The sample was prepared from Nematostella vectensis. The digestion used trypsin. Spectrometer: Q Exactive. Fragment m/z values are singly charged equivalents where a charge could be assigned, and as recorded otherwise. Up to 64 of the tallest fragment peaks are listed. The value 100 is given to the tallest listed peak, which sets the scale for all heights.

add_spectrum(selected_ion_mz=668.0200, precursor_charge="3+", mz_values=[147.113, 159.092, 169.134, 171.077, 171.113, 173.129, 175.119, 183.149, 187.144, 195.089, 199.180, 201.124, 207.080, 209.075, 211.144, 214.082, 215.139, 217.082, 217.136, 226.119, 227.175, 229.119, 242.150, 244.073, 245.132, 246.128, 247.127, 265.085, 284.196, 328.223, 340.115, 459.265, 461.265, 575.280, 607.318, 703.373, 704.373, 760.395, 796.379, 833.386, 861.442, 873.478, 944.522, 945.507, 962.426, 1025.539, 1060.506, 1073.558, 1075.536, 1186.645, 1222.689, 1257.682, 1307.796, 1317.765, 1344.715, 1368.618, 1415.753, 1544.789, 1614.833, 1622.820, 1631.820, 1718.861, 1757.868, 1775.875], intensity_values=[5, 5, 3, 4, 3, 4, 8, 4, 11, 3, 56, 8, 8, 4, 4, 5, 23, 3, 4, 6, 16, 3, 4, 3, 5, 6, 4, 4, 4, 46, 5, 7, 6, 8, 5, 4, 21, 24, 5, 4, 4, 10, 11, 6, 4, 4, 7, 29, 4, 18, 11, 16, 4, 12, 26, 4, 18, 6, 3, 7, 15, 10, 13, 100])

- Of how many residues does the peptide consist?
  A total of 20 residues.

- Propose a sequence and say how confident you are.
  LIGSSEASAIEAIGKAEAER
Probability correct: 99%

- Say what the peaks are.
  y1 at 175.119 | y5 at 575.280 | y6 at 703.373 | y7 at 760.395 | y8 at 873.478 | y9 at 944.522 | y10 at 1073.558 | y11 at 1186.645 | y12 at 1257.682 | y13 at 1344.715 | y14 at 1415.753 | y15 at 1544.789 | y16 at 1631.820 | y17 at 1718.861 | y18 at 1775.875 | b2 at 227.175 | b3 at 284.196 | y18-H2O at 1757.868 | a2 at 199.180 | IG internal at 171.113 | SE internal at 217.082 | AIG internal at 242.150

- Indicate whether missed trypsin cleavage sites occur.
  After K15; 1 in total.

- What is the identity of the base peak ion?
  The signal at m/z 1775.875 corresponds to y18, namely the last 18 residues (GSSEASAIEAIGKAEAER), charge 1+.